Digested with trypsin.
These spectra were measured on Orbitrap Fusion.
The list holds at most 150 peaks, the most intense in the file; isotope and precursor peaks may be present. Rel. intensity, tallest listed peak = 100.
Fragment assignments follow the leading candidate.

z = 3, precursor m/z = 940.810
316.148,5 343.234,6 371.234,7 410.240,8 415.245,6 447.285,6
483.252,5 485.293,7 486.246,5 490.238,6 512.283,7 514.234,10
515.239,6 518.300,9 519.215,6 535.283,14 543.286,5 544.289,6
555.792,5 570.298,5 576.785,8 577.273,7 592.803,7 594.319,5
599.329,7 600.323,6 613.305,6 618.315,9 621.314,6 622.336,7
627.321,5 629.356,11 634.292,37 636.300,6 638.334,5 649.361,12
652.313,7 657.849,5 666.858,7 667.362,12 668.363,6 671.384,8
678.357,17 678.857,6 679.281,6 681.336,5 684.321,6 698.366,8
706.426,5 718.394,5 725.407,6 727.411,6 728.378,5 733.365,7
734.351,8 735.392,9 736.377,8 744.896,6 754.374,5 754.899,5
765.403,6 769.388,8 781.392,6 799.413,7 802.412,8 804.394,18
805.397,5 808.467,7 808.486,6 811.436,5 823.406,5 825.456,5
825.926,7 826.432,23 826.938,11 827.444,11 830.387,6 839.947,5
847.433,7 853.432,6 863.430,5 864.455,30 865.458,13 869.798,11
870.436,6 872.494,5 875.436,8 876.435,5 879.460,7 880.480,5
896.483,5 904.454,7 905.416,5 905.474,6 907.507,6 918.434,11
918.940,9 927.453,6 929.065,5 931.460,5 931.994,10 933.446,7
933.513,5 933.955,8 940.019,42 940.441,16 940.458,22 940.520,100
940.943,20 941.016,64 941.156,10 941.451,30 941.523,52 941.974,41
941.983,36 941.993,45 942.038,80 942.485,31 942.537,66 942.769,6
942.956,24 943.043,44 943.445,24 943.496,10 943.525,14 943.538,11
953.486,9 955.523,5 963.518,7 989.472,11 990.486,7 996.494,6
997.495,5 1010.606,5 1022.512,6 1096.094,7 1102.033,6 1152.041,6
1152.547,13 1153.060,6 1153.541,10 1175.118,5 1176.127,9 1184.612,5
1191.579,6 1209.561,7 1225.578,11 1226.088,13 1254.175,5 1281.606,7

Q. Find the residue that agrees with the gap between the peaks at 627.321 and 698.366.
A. A difference of 71.045 is observed; it matches alanine (A), residue mass 71.037.

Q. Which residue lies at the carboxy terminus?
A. The residue is arginine (R).

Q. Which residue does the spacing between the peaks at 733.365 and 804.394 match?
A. The observed gap, 71.029, agrees with the residue mass of alanine (A), 71.037.

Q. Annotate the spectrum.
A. y9-18^2 486.246, y3 490.238, b5 514.234, b5 isotope 515.239, y10^2 576.785, y4 577.273, a6 599.329, b6 627.321, y5 634.292, b7-17 681.336, y13^2 684.321, b7 698.366, y6 733.365, b8-18 781.392, b8 799.413, y7 804.394, y7 isotope 805.397, y17^2 847.433, b9-17 853.432, b9 870.436, y8 875.436, y8 isotope 876.435, b10 927.453, y9 989.472, b11-18 996.494, b11-18 isotope 997.495, y10 1152.547, y10 isotope 1153.541, b13 1184.612, y11 1209.561

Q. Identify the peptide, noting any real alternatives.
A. AWGQALATAGSIGLGVSAGYNAAVGSEWR 99%

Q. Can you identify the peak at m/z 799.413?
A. m/z 799.413: b8, the first 8 residues (AWGQALAT), charge 1+.

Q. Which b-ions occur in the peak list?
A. b5, b6, b7, b8, b9, b10 and b13.

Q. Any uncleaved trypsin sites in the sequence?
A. No missed cleavages.